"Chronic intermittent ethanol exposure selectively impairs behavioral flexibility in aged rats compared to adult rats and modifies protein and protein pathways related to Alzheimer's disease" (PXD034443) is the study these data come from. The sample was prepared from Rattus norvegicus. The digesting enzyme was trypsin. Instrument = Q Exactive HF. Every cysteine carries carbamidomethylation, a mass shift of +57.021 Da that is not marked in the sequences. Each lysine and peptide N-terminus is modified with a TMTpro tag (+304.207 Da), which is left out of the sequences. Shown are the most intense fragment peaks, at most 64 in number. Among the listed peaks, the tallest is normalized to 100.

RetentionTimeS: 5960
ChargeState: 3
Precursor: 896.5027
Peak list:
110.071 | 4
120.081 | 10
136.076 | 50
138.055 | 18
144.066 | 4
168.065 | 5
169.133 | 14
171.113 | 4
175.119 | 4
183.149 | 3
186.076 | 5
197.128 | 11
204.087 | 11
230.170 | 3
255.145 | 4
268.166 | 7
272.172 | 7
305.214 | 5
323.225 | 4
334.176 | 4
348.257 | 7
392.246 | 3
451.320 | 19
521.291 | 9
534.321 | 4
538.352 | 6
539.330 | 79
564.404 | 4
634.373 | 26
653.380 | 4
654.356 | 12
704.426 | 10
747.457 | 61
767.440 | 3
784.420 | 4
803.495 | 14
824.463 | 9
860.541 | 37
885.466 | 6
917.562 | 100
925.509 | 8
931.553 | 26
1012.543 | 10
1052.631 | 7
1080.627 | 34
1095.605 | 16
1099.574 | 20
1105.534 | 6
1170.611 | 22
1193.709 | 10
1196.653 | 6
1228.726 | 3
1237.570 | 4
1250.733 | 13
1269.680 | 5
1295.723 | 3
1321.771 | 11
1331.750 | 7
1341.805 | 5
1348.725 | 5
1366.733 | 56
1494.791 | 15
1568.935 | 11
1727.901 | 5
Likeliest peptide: SEILLGYLGAPVASSTGLN(+0.98)GPLPR - 0.99
Elemental formula: C115[13C]7H200N28[15N]2O37 | Bond coverage: 21 of 23 | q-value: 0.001 | Source protein: Mitoguardin 2 (Miga2, A6JTY1) | Residues whose order the peaks leave open: G20-L22
Assignments:
136.076  immonium Y
169.133  int PV-CO
171.113  int LG
175.119  y1
197.128  int PV
255.145  y2-NH3
268.166  int APV
272.172  y2
305.214  cleaved tag
334.176  int LGY
392.246  b1
521.291  b2
539.330  y5
634.373  b3
654.356  y6
747.457  b4
767.440  y7
824.463  y8
860.541  b5
917.562  b6
925.509  y9
1012.543  y10
1052.631  a7
1080.627  b7
1099.574  y11
1170.611  y12
1193.709  b8
1250.733  b9
1269.680  y13
1321.771  b10
1348.725  y14-H2O
1366.733  y14
1494.791  y16